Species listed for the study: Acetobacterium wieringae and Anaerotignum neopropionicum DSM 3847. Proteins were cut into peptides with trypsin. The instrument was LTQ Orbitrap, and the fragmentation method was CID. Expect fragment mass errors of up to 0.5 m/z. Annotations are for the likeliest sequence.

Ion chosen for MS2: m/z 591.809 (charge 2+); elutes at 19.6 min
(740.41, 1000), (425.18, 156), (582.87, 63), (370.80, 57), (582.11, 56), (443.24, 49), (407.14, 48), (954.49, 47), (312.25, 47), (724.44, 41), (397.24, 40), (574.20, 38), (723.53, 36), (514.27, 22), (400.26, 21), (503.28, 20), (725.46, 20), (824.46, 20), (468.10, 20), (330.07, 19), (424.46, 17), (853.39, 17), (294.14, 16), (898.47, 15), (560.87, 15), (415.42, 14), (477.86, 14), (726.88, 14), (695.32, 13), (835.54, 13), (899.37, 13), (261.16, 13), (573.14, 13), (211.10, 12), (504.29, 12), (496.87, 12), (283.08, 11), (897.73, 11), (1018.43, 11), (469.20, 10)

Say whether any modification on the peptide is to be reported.
No, nothing to report.

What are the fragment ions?
400.26 is y3, 514.27 is y4, 740.41 is y6, 370.80 is y6^2, 954.49 is y8, 443.24 is b4, 312.25 is b3-H2O, 425.18 is b4-H2O, 582.87 is p-H2O^2

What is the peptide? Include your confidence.
  EVTIPENPQR (prob. 99%)

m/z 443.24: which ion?
Assignment for m/z 443.24: b4, i.e. the first 4 residues (EVTI), charge 1+.